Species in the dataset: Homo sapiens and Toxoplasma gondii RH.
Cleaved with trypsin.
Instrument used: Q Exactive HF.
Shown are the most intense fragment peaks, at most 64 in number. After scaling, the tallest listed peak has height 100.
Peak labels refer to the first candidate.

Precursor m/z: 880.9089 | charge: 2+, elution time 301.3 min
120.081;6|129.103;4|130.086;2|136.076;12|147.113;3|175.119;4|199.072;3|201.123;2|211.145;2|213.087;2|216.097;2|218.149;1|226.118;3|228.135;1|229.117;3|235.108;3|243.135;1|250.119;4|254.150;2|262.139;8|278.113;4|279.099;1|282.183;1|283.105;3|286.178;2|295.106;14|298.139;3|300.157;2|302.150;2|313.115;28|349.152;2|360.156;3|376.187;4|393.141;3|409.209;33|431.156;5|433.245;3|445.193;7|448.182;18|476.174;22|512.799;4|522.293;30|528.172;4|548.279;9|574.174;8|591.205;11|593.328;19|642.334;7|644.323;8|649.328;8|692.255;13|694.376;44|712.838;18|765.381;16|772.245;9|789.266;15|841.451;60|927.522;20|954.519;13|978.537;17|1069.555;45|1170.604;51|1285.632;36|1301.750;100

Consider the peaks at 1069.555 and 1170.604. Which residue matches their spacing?
The residue mass of threonine (T) is 101.048, which matches the gap of 101.049.

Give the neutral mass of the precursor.
Neutral mass = 2 × (m/z − 1.00728) = 1759.803 Da.

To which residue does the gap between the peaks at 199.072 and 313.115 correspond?
The gap is 114.043, which matches asparagine (N), residue mass 114.043.

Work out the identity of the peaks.
147.113	y1
262.139	y2
409.209	y3
522.293	y4
593.328	y5
694.376	y6
841.451	y7
954.519	y8
1069.555	y9
1170.604	y10
1285.632	y11
199.072	b2
313.115	b3
476.174	b4
591.205	b5
692.255	b6
129.103	y1-H2O
130.086	y1-NH3
295.106	b3-H2O
574.174	b5-NH3
789.266	b7-H2O
448.182	a4
201.123	int(DL-CO)
229.117	int(DL)
250.119	int(NY-CO)
278.113	int(NY)
279.099	int(YD)
286.178	int(TAL)
376.187	int(DLF)
393.141	int(NYD)
433.245	int(LFTA)
445.193	int(DTDL)
120.081	imm F
136.076	imm Y

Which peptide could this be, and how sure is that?
(pyro)-QSNYDTDLFTALFDK
How sure: 0.99

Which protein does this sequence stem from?
Alanine--tRNA ligase (TGVEG_219540, V4Z4M5, Toxoplasma gondii), residues 517 to 531; the same sequence is also encoded elsewhere (other genes: 1).

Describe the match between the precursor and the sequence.
The computed m/z is 880.9043; the error is therefore +5.2 ppm.